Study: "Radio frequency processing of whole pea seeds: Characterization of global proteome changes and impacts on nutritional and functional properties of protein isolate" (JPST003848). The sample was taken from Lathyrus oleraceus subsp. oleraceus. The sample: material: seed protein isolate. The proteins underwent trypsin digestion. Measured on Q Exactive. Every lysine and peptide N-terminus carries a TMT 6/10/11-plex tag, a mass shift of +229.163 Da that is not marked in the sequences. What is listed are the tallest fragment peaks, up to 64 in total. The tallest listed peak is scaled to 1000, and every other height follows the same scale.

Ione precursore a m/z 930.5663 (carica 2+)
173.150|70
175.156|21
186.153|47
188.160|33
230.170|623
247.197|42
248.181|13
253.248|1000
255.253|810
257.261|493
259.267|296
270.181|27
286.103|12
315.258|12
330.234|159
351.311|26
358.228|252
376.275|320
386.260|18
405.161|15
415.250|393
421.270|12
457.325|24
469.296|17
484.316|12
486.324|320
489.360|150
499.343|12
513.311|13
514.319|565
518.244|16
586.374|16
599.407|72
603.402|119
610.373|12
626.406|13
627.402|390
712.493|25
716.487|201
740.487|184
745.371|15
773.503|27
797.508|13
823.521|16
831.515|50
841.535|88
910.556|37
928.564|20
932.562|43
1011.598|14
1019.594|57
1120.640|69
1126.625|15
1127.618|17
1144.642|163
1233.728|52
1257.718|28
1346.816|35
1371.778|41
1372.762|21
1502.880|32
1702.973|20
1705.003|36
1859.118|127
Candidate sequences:
1. QGVILTSTDLNIK [99%]
Modifications: only the fixed ones
Chemical formula: C77[13C]8H148N18[15N]2O25
Calculated mass: 1859.1134 Da
Backbone bonds with an ion: 12 of 12
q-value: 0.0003
Peak assignments:
cleaved tag: 230.170
b3: 514.319
b2: 415.250
b4: 627.402
y1: 376.275
a3: 486.324
b1: 358.228
y4: 716.487
b5: 740.487
b9: 1144.642
a1: 330.234
y2: 489.360
y3: 603.402
b6: 841.535
a4: 599.407
y8: 1120.640
y7: 1019.594
y9: 1233.728
y5: 831.515
y6: 932.562
b11: 1371.778
b7-H2O: 910.556
y10: 1346.816
b10: 1257.718
int GVI: 270.181
a5: 712.493
b7: 928.564
b9-NH3: 1127.618
y3-NH3: 586.374
b6-H2O: 823.521
int TSTD: 405.161
b9-H2O: 1126.625
b8-H2O: 1011.598
b4-NH3: 610.373